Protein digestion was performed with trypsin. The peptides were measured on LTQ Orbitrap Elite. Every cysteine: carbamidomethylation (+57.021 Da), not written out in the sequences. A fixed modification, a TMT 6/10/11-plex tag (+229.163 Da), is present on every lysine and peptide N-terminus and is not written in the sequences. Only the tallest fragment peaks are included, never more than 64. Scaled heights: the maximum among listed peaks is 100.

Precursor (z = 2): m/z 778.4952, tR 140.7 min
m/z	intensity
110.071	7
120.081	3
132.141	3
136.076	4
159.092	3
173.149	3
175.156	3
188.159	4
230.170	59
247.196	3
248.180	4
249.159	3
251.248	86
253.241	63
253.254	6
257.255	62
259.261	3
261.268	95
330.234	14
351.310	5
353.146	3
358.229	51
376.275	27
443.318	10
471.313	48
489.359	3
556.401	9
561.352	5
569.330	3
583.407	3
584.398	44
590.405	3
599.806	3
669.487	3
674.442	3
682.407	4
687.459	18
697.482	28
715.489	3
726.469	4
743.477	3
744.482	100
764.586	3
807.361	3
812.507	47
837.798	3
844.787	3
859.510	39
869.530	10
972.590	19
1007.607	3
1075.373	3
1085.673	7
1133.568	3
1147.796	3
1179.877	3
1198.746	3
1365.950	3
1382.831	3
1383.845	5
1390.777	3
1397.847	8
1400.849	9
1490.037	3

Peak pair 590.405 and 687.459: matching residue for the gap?
Between the peaks lies a gap of 97.054, matching proline (P), for which the residue mass is 97.053.

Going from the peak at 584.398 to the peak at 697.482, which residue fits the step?
They sit 113.084 apart, and that matches leucine or isoleucine (L/I) (residue mass 113.084).

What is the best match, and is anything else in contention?
- QLILN(deam)GPTLK | 99%

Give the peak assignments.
{"whole tag": 230.170, "a1": 330.234, "b1": 358.229, "y1": 376.275, "a2": 443.318, "b2": 471.313, "y2": 489.359, "a3": 556.401, "b3": 584.398, "y3": 590.405, "a4": 669.487, "y4": 687.459, "b4": 697.482, "y5-H2O": 726.469, "y5": 744.482, "b5": 812.507, "y6": 859.510, "b6": 869.530, "y7": 972.590, "y8": 1085.673}

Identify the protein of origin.
Ribosomal protein S6 kinase (MGAL_10B027742, A0A8B6C8G8), residues 682 to 691.